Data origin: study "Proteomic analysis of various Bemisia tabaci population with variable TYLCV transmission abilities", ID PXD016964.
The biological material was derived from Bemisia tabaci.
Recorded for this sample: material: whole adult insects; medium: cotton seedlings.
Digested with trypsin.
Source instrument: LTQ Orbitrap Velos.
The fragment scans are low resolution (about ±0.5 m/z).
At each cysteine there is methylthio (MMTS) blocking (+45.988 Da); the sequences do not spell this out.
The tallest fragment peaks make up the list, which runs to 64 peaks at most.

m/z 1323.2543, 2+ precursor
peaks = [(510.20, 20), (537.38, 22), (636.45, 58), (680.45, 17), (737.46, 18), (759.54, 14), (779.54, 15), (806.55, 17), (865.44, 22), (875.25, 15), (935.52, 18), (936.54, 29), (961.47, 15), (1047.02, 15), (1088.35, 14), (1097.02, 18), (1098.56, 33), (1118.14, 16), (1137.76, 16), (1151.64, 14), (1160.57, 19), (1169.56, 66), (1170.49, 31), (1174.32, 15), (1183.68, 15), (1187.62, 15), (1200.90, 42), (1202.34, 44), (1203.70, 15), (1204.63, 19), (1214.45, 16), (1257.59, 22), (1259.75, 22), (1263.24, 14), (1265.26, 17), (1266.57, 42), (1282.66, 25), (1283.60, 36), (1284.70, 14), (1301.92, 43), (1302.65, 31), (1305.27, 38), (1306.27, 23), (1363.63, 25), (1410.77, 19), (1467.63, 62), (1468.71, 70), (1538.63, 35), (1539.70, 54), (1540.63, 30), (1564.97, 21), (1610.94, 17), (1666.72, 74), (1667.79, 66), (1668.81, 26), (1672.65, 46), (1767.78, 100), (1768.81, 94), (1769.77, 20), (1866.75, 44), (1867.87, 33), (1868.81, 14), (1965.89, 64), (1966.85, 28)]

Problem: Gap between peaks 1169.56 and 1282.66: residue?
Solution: The interval measures 113.10 and matches leucine or isoleucine (L/I), residue mass 113.08.

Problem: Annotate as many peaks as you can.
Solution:
m/z 935.52: y8
m/z 1098.56: y9
m/z 1169.56: y10
m/z 1282.66: y11
m/z 1410.77: y12
m/z 1467.63: y13
m/z 1538.63: y14
m/z 1666.72: y16
m/z 1767.78: y17
m/z 1866.75: y18
m/z 1965.89: y19
m/z 1097.02: y21^2+
m/z 1202.34: y23^2+
m/z 1266.57: y24^2+
m/z 1363.63: b14
m/z 1257.59: y24-H2O^2+
m/z 961.47: b9-H2O
m/z 1160.57: b12-H2O
m/z 1170.49: y10 isotope
m/z 1468.71: y13 isotope
m/z 1667.79: y16 isotope
m/z 1768.81: y17 isotope
m/z 1867.87: y18 isotope
m/z 1966.85: y19 isotope

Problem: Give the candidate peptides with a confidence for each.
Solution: (+42.01)-AEPIKVVVTGAAGQIAYSLIYQLAK, 0.99

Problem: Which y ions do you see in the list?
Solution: y8, y9, y10, y11, y12, y13, y14, y16, y17, y18, y19, y21, y23 and y24.